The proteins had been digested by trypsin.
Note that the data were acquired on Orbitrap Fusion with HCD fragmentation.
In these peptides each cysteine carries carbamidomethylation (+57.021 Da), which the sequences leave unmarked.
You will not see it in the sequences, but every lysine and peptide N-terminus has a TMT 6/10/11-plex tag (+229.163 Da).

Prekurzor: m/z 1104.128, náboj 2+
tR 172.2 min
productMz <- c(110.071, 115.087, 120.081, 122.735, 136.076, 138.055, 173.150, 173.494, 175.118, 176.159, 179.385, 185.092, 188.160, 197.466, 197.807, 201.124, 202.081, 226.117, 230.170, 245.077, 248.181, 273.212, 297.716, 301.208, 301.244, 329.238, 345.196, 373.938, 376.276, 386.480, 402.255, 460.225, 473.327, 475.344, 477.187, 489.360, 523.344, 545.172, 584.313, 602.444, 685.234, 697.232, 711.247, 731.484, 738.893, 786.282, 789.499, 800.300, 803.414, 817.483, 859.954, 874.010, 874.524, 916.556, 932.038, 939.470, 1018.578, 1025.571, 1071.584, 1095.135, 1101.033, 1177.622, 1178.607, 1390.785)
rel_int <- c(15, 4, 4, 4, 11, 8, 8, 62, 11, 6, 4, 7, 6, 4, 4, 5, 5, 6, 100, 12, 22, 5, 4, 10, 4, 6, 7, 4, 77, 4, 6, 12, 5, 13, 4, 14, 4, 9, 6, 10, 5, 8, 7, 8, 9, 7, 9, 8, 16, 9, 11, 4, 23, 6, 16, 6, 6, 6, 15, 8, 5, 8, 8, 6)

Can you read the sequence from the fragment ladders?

In neutral form, the 2+ precursor at m/z 1104.128 has a mass of 2206.241 Da.

Starting from water plus a proton (19.018), the y series reads from the C-terminus:
y1 376.276: +357.258 = K(+229.16)
y2 489.360: +113.084 = L/I
y3 602.444: +113.084 = L/I
y4 731.484: +129.040 = E
y ion 1390.785: +659.301 = a gap, left open
From the last y ion to the whole peptide (MH+): 816.46 = a gap, left open

b ions read from the N-terminal end; the starting point is a proton (1.007):
b1 345.196: +344.189 = D with the terminal +229.16
b2 460.225: +115.029 = D
b3 817.483: +357.258 = K(+229.16)
b4 916.556: +99.073 = V
b6 1177.622: +261.066 = a gap (could be C(+57.02) + T, or M(+15.99) + N, in either order)

From b 1177.622, y 731.484 and the neutral mass: 299.15 = a gap (could be L/I + W, in either order)

Reading, N- to C-terminus: DDKV[gap 261.066][gap 299.15]ELLK (unresolved stretches are given as masses). Each L may be isoleucine.

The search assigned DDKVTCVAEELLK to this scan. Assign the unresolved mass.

261.066 Da is TC[+57.0215], whose residues add up to 261.078.
299.15 Da is VAE, whose residues add up to 299.148.
Peptide mass: 2206.249 Da (calculated).

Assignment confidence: 0.99
Annotated peaks: 230.170 = tag ion, 345.196 = b1, 376.276 = y1, 460.225 = b2, 489.360 = y2, 602.444 = y3, 731.484 = y4, 738.893 = b9(2+), 803.414 = b10(2+), 817.483 = b3, 859.954 = b11(2+), 874.524 = y11(2+), 916.556 = b4, 932.038 = y12(2+), 1095.135 = parent-H2O(2+), 1177.622 = b6, 1390.785 = y10